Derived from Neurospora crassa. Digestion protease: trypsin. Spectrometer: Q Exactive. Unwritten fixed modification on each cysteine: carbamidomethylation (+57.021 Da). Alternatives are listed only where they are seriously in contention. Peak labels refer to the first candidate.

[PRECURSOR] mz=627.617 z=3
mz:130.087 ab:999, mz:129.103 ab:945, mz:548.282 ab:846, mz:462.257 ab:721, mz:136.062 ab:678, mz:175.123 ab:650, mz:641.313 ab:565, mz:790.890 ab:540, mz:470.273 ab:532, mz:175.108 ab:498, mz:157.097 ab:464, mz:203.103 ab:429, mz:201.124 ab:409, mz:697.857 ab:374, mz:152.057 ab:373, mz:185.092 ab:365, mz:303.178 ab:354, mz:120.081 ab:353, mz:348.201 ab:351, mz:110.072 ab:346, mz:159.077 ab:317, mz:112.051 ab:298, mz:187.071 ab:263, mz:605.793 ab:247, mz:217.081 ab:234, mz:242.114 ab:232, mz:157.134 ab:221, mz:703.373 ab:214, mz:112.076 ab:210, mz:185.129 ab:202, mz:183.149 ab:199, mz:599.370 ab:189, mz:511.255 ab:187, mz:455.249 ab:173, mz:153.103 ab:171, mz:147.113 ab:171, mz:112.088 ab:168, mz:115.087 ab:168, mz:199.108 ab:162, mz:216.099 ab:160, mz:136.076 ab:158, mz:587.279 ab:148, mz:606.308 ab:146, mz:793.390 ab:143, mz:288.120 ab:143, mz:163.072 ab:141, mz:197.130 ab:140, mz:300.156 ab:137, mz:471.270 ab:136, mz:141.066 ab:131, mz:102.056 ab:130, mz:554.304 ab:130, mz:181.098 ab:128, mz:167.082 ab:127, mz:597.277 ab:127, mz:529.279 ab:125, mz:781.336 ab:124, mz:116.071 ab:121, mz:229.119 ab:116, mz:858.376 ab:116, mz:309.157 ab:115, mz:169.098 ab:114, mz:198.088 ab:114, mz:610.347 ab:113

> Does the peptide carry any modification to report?
Yes, the peptide carries phosphorylation on S12.

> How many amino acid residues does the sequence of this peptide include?
The peptide is 17 residues long.

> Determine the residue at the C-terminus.
Arginine [R].

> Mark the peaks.
470.27	y4
511.26	y8^2+
597.28	y10^2+
203.10	b2
348.20	y6-H3PO4^2+
462.26	y8-H3PO4^2+
548.28	y10-H3PO4^2+
605.79	y11-H3PO4^2+
641.31	y12-H3PO4^2+
697.86	y13-H3PO4^2+
790.89	y15-H3PO4^2+
185.09	b2-H2O
242.11	b3-H2O
175.11	a2
288.12	internal TGE
300.16	internal GEI
102.06	imm. E
112.09	imm. R-NH3

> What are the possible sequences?
#1 TTGEIADGDLDS[Phospho]RPPTR - firm

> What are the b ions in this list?
b2.

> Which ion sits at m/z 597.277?
The m/z 597.277 peak is y10^2+, meaning the last 10 residues (GDLDSRPPTR), charge 2+.

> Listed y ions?
y4, y8 and y10.